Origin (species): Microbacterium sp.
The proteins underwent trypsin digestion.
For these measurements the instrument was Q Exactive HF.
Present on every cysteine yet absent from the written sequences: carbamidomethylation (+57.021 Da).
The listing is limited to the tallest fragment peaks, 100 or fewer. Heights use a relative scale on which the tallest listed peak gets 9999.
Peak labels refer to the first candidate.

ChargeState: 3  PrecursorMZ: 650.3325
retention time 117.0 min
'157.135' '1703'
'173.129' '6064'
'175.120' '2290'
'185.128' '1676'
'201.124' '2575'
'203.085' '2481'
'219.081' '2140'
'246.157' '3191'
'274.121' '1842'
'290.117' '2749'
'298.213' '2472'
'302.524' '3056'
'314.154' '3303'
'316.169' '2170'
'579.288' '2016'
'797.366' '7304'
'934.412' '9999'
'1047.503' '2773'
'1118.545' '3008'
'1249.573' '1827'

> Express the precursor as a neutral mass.
A neutral mass of 1947.976 Da follows from (m/z − 1.00728) × 3.

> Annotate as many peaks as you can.
y1+ 175.120, y2+ 246.157, y5+ 579.288, y7+ 797.366, y8+ 934.412, y9+ 1047.503, y10+ 1118.545, y11+ 1249.573, b2+ 201.124, b3-H2O+ 314.154, a2+ 173.129, internal-AL-CO 157.135, internal-AL 185.128, internal-MA 203.085, internal-SM 219.081, internal-AMA 274.121, internal-SMA 290.117, internal-ALL 298.213, internal-MAL 316.169

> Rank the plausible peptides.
{"ISMALLAMAIHSMGFEAR": "secure, 99%"}

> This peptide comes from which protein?
Aspartokinase (RSA3_12720, A0A147F5G4, Microbacterium testaceum), residues 76 to 93; the same sequence is also encoded elsewhere (other genes: 4).

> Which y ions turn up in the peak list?
y1, y2, y5, y7, y8, y9, y10 and y11.